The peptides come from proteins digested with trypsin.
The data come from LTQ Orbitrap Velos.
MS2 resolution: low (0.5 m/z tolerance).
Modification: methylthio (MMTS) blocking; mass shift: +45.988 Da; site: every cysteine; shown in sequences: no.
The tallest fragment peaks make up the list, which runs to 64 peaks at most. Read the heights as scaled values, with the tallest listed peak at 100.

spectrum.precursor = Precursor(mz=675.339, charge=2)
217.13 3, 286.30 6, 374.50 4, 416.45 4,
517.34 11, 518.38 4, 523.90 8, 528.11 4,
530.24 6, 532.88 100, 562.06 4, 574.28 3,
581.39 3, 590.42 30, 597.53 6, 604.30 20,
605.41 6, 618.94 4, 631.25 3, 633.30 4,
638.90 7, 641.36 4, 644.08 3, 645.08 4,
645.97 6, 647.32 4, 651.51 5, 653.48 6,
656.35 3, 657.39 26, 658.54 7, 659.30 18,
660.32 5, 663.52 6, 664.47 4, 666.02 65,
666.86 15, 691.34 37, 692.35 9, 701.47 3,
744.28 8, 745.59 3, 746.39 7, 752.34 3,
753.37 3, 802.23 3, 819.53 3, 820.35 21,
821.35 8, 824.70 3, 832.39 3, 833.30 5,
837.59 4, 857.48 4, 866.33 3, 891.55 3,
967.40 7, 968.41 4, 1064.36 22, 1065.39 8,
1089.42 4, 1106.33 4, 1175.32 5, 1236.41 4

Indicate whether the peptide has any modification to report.
No, nothing to report.

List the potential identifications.
1) IGDPFESSTLQR 99%

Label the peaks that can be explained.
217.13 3 unassigned, 286.30 6 unassigned, 374.50 4 unassigned, 416.45 4 unassigned,
517.34 11 y4, 518.38 4 y4 iso1, 523.90 8 unassigned, 528.11 4 unassigned,
530.24 6 b5, 532.88 100 y9^2, 562.06 4 unassigned, 574.28 3 unassigned,
581.39 3 unassigned, 590.42 30 y10^2, 597.53 6 unassigned, 604.30 20 y5,
605.41 6 y5 iso1, 618.94 4 unassigned, 631.25 3 a6, 633.30 4 unassigned,
638.90 7 unassigned, 641.36 4 b6-18, 644.08 3 unassigned, 645.08 4 unassigned,
645.97 6 unassigned, 647.32 4 unassigned, 651.51 5 unassigned, 653.48 6 unassigned,
656.35 3 unassigned, 657.39 26 unassigned, 658.54 7 unassigned, 659.30 18 b6,
660.32 5 b6 iso1, 663.52 6 unassigned, 664.47 4 unassigned, 666.02 65 precursor-18^2,
666.86 15 unassigned, 691.34 37 y6, 692.35 9 y6 iso1, 701.47 3 unassigned,
744.28 8 unassigned, 745.59 3 unassigned, 746.39 7 b7, 752.34 3 unassigned,
753.37 3 unassigned, 802.23 3 unassigned, 819.53 3 unassigned, 820.35 21 y7,
821.35 8 y7 iso1, 824.70 3 unassigned, 832.39 3 unassigned, 833.30 5 b8,
837.59 4 unassigned, 857.48 4 unassigned, 866.33 3 unassigned, 891.55 3 unassigned,
967.40 7 y8, 968.41 4 y8 iso1, 1064.36 22 y9, 1065.39 8 y9 iso1,
1089.42 4 unassigned, 1106.33 4 unassigned, 1175.32 5 unassigned, 1236.41 4 unassigned

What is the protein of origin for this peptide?
Cytosol aminopeptidase domain-containing protein (BEMITA_LOCUS14348, A0A9P0FB38), residues 432 to 443; it is shared, with other genes numbering 1.

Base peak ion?
The ion y9^2 accounts for m/z 532.88: the last 9 residues (PFESSTLQR), charge 2+.

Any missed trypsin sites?
The peptide contains none.